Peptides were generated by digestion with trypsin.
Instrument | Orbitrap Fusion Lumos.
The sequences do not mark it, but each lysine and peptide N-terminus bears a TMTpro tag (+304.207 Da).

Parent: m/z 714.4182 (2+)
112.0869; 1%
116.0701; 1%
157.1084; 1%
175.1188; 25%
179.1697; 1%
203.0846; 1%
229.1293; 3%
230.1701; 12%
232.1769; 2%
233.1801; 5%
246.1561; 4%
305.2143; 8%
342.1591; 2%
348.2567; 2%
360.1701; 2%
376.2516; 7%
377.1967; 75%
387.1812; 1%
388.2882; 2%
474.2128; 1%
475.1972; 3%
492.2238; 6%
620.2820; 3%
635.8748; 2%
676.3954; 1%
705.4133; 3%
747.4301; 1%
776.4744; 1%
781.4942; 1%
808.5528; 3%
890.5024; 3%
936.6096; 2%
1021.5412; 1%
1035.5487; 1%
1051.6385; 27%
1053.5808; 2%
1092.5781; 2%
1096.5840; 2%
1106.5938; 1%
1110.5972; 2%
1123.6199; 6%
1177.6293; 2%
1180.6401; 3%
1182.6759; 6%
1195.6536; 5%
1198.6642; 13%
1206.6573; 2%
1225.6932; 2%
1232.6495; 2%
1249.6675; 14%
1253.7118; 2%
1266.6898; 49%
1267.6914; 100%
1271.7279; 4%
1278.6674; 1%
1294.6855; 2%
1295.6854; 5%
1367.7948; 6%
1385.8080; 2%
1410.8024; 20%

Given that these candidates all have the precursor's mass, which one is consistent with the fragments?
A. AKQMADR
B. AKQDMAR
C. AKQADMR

Choose B, AKQDMAR. For the b and y ions, the match counts are 7 for A, 11 for B and 7 for C.

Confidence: confident, 99%
Explained peaks:
| m/z | ion |
|---|---|
| 175.1188 | y_1+ |
| 246.1561 | y_2+ |
| 377.1967 | y_3+ |
| 492.2238 | y_4+ |
| 620.2820 | y_5+ |
| 376.2516 | b_1+ |
| 808.5528 | b_2+ |
| 936.6096 | b_3+ |
| 1051.6385 | b_4+ |
| 1182.6759 | b_5+ |
| 1253.7118 | b_6+ |
| 157.1084 | y_1-H2O+ |
| 229.1293 | y_2-NH3+ |
| 360.1701 | y_3-NH3+ |
| 474.2128 | y_4-H2O+ |
| 475.1972 | y_4-NH3+ |
| 1035.5487 | y_6-NH3+ |
| 348.2567 | a_1+ |
| 705.4133 | precursor-H2O++ |
| 676.3954 | internal KQD |
| 112.0869 | imm(R-NH3) |
| 305.2143 | tag ion |